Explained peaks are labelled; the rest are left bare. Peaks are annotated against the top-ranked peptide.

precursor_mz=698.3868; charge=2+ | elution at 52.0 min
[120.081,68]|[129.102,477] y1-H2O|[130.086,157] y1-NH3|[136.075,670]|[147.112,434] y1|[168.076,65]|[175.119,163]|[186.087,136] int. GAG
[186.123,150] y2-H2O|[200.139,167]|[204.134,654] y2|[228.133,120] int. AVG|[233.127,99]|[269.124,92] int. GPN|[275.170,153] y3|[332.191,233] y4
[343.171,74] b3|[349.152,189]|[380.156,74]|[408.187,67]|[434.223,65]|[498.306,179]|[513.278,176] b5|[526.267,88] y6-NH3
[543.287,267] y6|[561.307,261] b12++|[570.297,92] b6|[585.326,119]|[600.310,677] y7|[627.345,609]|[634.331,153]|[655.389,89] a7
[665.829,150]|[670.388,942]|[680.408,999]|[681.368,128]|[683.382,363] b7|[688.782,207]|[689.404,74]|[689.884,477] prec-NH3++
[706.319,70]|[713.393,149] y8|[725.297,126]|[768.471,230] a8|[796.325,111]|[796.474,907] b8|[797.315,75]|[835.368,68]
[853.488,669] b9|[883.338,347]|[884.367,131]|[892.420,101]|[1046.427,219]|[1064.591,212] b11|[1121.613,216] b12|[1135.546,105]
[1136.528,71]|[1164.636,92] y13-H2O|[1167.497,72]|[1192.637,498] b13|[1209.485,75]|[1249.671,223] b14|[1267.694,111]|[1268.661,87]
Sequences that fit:
1. RGEAVGLLGPNGAGK (confident, 99%)
PTMs: none; Formula: C59H102N20O19; Monoisotopic mass: 1394.7630 Da; Matched intensity: 55%; Backbone bonds with an ion: 10 of 14; Residues whose order the peaks leave open: R1-E3, A4-V5, P10-N11

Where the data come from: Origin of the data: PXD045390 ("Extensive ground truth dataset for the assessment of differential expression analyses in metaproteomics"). The protease used was trypsin. The spectra come from Orbitrap Exploris 480, and fragmentation was by HCD.